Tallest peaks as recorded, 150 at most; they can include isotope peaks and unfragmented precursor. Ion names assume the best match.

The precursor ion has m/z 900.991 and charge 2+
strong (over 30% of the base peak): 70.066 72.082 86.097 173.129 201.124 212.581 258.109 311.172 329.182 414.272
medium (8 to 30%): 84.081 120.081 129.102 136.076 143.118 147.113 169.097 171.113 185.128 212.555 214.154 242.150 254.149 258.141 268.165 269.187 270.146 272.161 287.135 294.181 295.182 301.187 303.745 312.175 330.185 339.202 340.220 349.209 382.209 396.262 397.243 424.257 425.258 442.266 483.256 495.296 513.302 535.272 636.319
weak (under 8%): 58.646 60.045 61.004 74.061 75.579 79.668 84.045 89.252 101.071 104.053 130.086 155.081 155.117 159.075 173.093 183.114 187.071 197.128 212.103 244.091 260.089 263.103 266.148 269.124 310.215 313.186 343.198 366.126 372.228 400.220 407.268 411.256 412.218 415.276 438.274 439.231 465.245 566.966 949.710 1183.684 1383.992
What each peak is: 147.113 y1, 349.209 y3, 535.272 y5, 636.319 y6, 201.124 b2, 272.161 b3, 329.182 b4, 442.266 b5, 513.302 b6, 129.102 y1-18, 130.086 y1-17, 183.114 b2-18, 254.149 b3-18, 311.172 b4-18, 424.257 b5-18, 495.296 b6-18, 60.045 a1, 173.129 a2, 301.187 a4, 414.272 a5, 143.118 int. GI-28, 155.081 int. AT-18, 159.075 int. AD-28, 169.097 int. PA, 171.113 int. GI, 173.093 int. AT, 185.128 int. LA, 187.071 int. AD, 212.103 int. NP, 242.150 int. LAG, 268.165 int. PAV, 269.124 int. ATN-18, 287.135 int. ATN, 313.186 int. AGIA, 339.202 int. PAVA, 343.198 int. GIAT, 382.209 int. NPAV, 400.220 int. IATN, 438.274 int. PAVAV, 70.066 immonium P, 72.082 immonium V, 74.061 immonium T, 84.081 immonium K-17, 86.097 immonium L/I, 312.175 b4-18 13C, 330.185 b4 13C, 415.276 a5 13C, 425.258 b5-18 13C
Candidate sequences:
* SLAGIATNPAVAVTADTTK, 0.99
Mods: none | Share of listed intensity explained: 67% | Organism: Fructobacillus tropaeoli | Precursor neutral mass: 1799.967 Da

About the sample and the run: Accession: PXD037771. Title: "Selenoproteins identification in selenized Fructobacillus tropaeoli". Organism: Fructobacillus tropaeoli. Sample conditions: strain: CRL 2034; material: cell-free extract; medium: MRSf; time: 24 h growth; extract: size-exclusion chromatography selenium peak fraction, trypsin digest. The protease used was trypsin. Setup: Q Exactive HF, HCD.